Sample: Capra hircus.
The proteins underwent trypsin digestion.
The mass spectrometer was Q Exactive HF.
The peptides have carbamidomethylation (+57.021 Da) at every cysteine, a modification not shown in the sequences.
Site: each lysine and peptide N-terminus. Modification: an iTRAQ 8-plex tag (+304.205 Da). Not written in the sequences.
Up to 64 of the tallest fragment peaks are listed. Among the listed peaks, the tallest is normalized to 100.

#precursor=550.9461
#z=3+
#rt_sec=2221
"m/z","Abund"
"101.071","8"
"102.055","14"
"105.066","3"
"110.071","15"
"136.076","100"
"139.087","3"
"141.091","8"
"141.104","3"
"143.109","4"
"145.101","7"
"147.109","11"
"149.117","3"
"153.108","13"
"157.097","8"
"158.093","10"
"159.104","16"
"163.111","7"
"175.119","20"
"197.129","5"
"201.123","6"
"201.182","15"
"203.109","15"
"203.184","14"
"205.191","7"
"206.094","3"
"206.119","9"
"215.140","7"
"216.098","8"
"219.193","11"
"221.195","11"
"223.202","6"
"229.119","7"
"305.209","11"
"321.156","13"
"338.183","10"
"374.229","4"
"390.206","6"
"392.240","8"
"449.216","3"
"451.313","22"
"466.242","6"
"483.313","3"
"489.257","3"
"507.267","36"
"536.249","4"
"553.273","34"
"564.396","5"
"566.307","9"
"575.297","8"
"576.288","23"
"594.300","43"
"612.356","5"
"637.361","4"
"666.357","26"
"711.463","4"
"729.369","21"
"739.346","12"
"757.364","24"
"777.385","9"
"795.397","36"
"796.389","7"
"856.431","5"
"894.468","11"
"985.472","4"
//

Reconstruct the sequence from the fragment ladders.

The precursor ion (m/z 550.9461, charge 3+) has a neutral mass of 1649.816 Da.

Here is the y series, read from the C-terminus and starting from water plus a proton (19.018):
y1 175.119: +156.101 = R
y2 338.183: +163.064 = Y
y3 466.242: +128.059 = Q
y4 553.273: +87.031 = S
y5 666.357: +113.084 = L/I
y6 795.397: +129.040 = E
y7 894.468: +99.071 = V
Delta (MH+ - last y): 756.36 = residues not identified by this step

b ladder from the N-terminus, baseline proton = 1.007:
b1 392.240: +391.233 = S with the terminal +304.21
b2 507.267: +115.027 = D
b3 594.300: +87.033 = S
b4 757.364: +163.064 = Y
b5 856.431: +99.067 = V
b6 985.472: +129.041 = E

Sequence matched: SDSYVELSQYR (theoretical mass 1649.820 Da). The mass differences alone cannot distinguish L from I.

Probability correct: 0.99
Fragment ions: immonium Q (101.071); immonium E (102.055); immonium Y (136.076); y1-NH3 (158.093); y1 (175.119); internal-LS (201.123); internal-SQ (216.098); internal-VE (229.119); y2-NH3 (321.156); y2 (338.183); b1 (392.240); y3-NH3 (449.216); y3 (466.242); b2-H2O (489.257); b2 (507.267); y4-NH3 (536.249); y4 (553.273); a3 (566.307); b3-H2O (576.288); b3 (594.300); y5 (666.357); a4 (729.369); b4-H2O (739.346); b4 (757.364); y6-H2O (777.385); y6 (795.397); b5 (856.431); y7 (894.468); b6 (985.472)